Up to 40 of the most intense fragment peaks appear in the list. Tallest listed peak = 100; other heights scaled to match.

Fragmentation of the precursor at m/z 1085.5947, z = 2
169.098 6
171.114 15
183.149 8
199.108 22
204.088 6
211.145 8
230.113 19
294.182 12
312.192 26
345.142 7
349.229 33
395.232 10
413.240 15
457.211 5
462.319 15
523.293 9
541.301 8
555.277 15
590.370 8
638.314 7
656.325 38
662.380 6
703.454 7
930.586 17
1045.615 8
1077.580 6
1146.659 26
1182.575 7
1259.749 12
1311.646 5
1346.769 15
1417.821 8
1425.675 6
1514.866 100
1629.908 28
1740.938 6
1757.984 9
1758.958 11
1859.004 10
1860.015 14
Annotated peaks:
169.098: internal-PA
171.114: a2
183.149: internal-PL-CO
199.108: b2
211.145: internal-PL
230.113: internal-TQ
294.182: b3-H2O
312.192: b3
345.142: internal-TQD
349.229: y3
395.232: b4-H2O
413.240: b4
462.319: y4
523.293: b5-H2O
541.301: b5
555.277: internal-PLTQD
590.370: y5
638.314: b6-H2O
656.325: b6
703.454: y6
930.586: y8
1045.615: y9
1146.659: y10
1259.749: y11
1346.769: y12
1417.821: y13
1514.866: y14
1629.908: y15
1740.938: y16-NH3
1859.004: y17
1860.015: y17 iso1
Likeliest peptide: TPLTQDPASITDNLLQLPAR(+6)
Posterior probability: 99%
Monoisotopic mass: 2169.1737 Da
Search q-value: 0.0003

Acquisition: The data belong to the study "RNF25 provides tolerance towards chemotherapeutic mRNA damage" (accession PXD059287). The sample originates from Homo sapiens. The sample: strain: HAP1; material: cells; dose: 5 µM; time: 4 hours; extract: diGly (ubiquitin remnant) peptide enrichment. Digestion protease: trypsin. Instrument used: Q Exactive Plus. Fragmentation used: HCD.